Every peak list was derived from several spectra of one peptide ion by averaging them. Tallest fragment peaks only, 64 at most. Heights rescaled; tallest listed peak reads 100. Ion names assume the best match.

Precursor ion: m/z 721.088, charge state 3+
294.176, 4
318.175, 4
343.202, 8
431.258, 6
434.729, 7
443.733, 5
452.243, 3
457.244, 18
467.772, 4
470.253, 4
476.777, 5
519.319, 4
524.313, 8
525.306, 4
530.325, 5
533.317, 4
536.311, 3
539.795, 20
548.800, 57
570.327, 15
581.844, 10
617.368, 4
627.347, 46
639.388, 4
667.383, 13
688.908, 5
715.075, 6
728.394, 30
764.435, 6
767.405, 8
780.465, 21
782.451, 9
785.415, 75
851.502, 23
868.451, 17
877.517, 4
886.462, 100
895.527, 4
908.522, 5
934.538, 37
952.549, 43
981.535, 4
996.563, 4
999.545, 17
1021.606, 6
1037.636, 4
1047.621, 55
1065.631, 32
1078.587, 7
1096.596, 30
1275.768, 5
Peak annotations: 343.202 y3+ +PAR, 457.244 y4+ +N, 570.327 y5+ +I, 627.347 y6+ +G, 728.394 y7+ +T, 785.415 y8+ +G, 886.462 y9+ +T, 443.733 y9++, 999.545 y10+ +I, 1096.596 y11+ +P, 548.800 y11++, 318.175 b3+ +AVF, 431.258 b4+ +L, 530.325 b5+ +V, 667.383 b6+ +H, 780.465 b7+ +L, 851.502 b8+ +A, 952.549 b9+ +T, 476.777 b9++, 1065.631 b10+ +I, 533.317 b10++, 581.844 b11++ +P, 1275.768 b12+ +I, 688.908 b13++ +T, 767.405 y8-H2O+, 868.451 y9-H2O+, 434.729 y9-H2O++, 981.535 y10-H2O+, 1078.587 y11-H2O+, 539.795 y11-H2O++, 934.538 b9-H2O+, 467.772 b9-H2O++, 1047.621 b10-H2O+, 524.313 b10-H2O++, 639.388 a6+, 1037.636 a10+, 715.075 prec-H2O+++, 470.253 internal PITGT
Possible sequences:
* AVFLVHLATIPITGTGINPAR, probability 99%
PTMs: none; Explained intensity: 92%; Residues the ladder does not order: A1-F3, P19-R21

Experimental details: Organism of origin: Zea mays. Precursors were fragmented using CID.